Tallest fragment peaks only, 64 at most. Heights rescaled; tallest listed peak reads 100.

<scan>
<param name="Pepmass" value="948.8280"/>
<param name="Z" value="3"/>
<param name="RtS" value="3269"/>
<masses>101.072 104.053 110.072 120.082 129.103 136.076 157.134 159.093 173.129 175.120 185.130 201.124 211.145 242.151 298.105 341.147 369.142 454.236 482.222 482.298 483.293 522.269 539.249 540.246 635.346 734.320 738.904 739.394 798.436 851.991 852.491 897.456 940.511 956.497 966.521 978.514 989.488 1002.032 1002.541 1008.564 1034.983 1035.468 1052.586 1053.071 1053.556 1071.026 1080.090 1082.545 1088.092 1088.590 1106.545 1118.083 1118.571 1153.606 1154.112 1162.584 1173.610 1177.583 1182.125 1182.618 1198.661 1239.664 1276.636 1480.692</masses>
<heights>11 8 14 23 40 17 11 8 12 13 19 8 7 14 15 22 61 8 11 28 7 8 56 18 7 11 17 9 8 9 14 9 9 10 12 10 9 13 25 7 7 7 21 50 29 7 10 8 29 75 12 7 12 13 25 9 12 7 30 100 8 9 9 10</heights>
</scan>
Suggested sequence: [-17.0265]-QADALGMATANDLIGPVRDILEDHGIR
How sure: 0.90
Modifications: cyclisation to pyroglutamate on the N-terminus
Calculated mass: 2843.4236 Da
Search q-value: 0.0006
From protein: Universal stress protein family (DVU_0006, Q72G54)
Organism: Nitratidesulfovibrio vulgaris
Precursor neutral mass: 2843.462 Da
Order not shown by the fragments: Q1-D3, A8-T9, N11-D12, G15-I26
Peak labels: imm. Q (101.072) | imm. M (104.053) | imm. H (110.072) | y1 (175.120) | int(ALG) (242.151) | b3 (298.105) | a4 (341.147) | b4 (369.142) | b5 (482.222) | b6 (539.249) | y13^2 (738.904) | y15^2 (851.991) | y15^2 isotope (852.491) | y17^2 (966.521) | y18^2 (1002.032) | y18^2 isotope (1002.541) | y20^2 (1088.092) | y21^2 (1153.606) | y21^2 isotope (1154.112) | y22-17^2 (1173.610) | y22^2 (1182.125)

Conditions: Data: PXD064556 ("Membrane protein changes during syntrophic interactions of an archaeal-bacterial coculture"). The study's record names Nitratidesulfovibrio vulgaris str. Hildenborough and Methanococcus maripaludis S2. Sample conditions: material: whole cells; medium: CCMA medium, anaerobic, 37 °C; time: stationary phase. Digestion enzyme: trypsin. The instrument in this experiment was Orbitrap Exploris 480; ions were fragmented by HCD.